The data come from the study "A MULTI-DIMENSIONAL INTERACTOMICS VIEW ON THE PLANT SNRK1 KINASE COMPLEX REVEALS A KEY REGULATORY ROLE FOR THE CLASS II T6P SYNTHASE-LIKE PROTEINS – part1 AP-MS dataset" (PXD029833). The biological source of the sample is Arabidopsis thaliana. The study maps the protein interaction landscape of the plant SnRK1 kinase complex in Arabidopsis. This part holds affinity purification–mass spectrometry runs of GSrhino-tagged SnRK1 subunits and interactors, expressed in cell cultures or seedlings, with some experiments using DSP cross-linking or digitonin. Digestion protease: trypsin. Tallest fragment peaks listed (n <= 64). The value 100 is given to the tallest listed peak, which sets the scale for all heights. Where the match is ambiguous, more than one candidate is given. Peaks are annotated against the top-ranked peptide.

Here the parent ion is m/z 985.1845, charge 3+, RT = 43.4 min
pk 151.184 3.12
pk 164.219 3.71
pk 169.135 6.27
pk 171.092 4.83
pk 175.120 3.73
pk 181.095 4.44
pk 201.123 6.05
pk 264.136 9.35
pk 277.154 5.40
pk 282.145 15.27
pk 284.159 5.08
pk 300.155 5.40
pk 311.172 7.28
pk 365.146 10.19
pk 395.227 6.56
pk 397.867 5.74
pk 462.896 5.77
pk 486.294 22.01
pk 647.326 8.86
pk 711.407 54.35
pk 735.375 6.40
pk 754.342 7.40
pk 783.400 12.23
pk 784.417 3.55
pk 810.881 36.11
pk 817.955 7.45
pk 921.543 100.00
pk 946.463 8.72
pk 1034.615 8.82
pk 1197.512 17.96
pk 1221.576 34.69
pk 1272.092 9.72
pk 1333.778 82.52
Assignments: 486.294: y4; 711.407: y6 +PQ; 921.543: y8 +PI; 1333.778: y12; 365.146: b3 +NSY; 1197.512: b10; 754.342: b13^2 +PVN; 810.881: b14^2 +L; 282.145: int. AEV-H2O; 300.155: int. AEV; 311.172: int. PVN
Leading candidate: NSYAEVEM[Oxidation]KEPVNLPTTIPIPQPELK (90%)
Precursor mass error: +5.5 ppm
Matched intensity: 68%
Bonds covered: 7 of 25
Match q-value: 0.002
Residues whose order the peaks leave open: N1-Y3, A4-E10, P11-N13, P15-I18, P19-I20, P21-Q22, P23-K26